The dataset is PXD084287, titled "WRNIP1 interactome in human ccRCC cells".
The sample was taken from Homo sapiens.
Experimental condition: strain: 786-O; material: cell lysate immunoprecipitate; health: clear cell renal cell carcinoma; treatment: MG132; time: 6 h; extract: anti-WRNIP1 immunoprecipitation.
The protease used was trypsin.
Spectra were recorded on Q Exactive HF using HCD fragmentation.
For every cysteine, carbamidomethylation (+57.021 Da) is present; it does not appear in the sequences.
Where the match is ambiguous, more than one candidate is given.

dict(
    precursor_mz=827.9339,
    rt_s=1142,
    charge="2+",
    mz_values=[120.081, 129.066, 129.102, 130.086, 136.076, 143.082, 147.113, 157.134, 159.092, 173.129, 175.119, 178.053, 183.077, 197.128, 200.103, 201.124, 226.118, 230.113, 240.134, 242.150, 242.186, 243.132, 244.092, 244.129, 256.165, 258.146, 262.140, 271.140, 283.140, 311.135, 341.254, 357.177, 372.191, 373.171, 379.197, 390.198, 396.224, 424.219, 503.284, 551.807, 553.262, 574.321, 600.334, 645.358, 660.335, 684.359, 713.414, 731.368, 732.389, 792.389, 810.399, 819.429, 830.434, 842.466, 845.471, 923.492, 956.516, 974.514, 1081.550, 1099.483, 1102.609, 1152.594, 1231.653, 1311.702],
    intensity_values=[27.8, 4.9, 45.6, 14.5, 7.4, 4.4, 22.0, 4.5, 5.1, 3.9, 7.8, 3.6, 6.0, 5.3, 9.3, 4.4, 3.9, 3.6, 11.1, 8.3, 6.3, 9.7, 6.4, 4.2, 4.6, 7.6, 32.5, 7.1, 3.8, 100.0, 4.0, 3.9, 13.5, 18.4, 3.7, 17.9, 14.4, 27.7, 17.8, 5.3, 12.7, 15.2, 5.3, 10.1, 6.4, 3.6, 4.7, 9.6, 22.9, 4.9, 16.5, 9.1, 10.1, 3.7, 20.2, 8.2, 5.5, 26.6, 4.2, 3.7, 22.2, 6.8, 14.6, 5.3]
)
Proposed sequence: (pyro)-QAQLEKELSAALQDK
Posterior probability: 99%
PTMs: cyclisation to pyroglutamate on the N-terminus
Calculated mass: 1653.8574 Da
Precursor mass error: -2.5 ppm
Matched intensity: 79%
Measured neutral mass: 1653.853 Da
Stretches of unproven order: Q1-A2
Matched peaks: 129.102: y1-H2O; 130.086: y1-NH3; 143.082: int. AA; 147.113: y1; 173.129: int. LS-CO; 183.077: b2; 200.103: int. AQ; 201.124: int. LS; 230.113: int. SAA; 240.134: int. EK-H2O; 242.150: int. QL; 243.132: int. LE; 244.092: int. QD; 244.129: y2-H2O; 256.165: int. AAL; 258.146: int. EK; 262.140: y2; 283.140: a3; 311.135: b3; 357.177: int. LQD; 372.191: y3-H2O; 373.171: y3-NH3; 390.198: y3; 396.224: a4; 424.219: b4; 503.284: y4; 551.807: y10^2; 553.262: b5; 574.321: y5; 645.358: y6; 732.389: y7; 792.389: b7-H2O; 810.399: b7; 819.429: precursor-NH3^2; 845.471: y8; 974.514: y9; 1081.550: b10; 1102.609: y10; 1152.594: b11; 1231.653: y11